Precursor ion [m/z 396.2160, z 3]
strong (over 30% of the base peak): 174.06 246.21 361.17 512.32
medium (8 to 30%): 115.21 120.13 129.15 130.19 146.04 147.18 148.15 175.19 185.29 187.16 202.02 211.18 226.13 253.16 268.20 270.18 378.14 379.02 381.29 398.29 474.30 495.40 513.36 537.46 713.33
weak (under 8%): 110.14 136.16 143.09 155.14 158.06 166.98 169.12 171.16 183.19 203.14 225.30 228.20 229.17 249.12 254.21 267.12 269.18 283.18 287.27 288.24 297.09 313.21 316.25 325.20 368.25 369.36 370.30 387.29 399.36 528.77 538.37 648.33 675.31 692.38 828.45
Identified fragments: 175.19 [y1 +R]; 246.21 [y2 +A]; 361.17 [y3 +D]; 474.30 [y4 +I]; 692.38 [y5 +W[Dioxidation]]; 537.46 [y8^2+ +RQP]; 270.18 [b2 +LR]; 398.29 [b3 +Q]; 495.40 [b4 +P]; 713.33 [b5 +W[Dioxidation]]; 228.20 [y2-H2O]; 675.31 [y5-NH3]; 253.16 [b2-NH3]; 381.29 [b3-NH3]; 399.36 [b3 iso1]
Rank 1: LRQPW[Dioxidation]IDAR
Match confidence: 90%
Calculated monoisotopic mass: 1185.6255 Da
Precursor error: +0.6 ppm
Explained intensity: 42%
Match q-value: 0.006
Order taken from the database: none

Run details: In terms of species, the sample is from Salmonella phage SPN3US. Recorded for this sample: material: cells; medium: M9CA medium with glucose. Proteolysis was carried out with trypsin. Source instrument: Orbitrap Fusion Lumos. The fragment scans are low resolution (about ±0.5 m/z).